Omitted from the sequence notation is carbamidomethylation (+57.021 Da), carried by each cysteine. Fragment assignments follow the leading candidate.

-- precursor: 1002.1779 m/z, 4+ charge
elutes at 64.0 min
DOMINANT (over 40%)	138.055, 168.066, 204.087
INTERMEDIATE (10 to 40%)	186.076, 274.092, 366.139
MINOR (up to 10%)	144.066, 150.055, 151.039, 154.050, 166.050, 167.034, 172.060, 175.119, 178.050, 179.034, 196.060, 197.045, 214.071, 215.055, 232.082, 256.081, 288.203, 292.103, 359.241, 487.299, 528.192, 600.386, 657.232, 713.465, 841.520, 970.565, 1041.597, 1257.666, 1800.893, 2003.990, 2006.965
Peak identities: {"y1": 175.12, "y2": 288.20, "y3": 359.24, "y4": 487.30, "y5": 600.39, "y6": 713.47, "y7": 841.52, "y8": 970.57, "y9": 1041.60, "y11": 1257.67, "HexNAc fragment oxonium": 138.06, "HexNAc fragment oxonium": 144.07, "HexNAc-2H2O oxonium": 168.07, "HexNAc-H2O oxonium": 186.08, "HexNAc oxonium": 204.09, "NeuAc-H2O oxonium": 274.09, "NeuAc oxonium": 292.10, "HexHexNAc oxonium": 366.14, "Hex2HexNAc oxonium": 528.19, "HexHexNAcNeuAc oxonium": 657.23, "Y0": 1800.89, "Y1": 2003.99}
Candidate sequences:
* AEN(HexNAc4Hex5NeuAc2)QTSEAEQLIQAIR (probable)
Formula: C158H261N29O90; Explained intensity: 89%; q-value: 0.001; Protein match: Fibrinogen gamma chain (FGG, F6W2Y1); Protein positions: 76-91; Precursor neutral mass: 4004.682 Da; Order not shown by the fragments: A1-T5, S6-E7

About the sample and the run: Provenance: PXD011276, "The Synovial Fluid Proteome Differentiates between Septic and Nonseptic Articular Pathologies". Organism of origin: Equus caballus. Sample conditions: material: synovial fluid; health: osteoarthritis; extract: ProteoMiner low-abundance protein enrichment, on-bead tryptic digest. Proteolysis was carried out with trypsin. MS instrument: Q Exactive.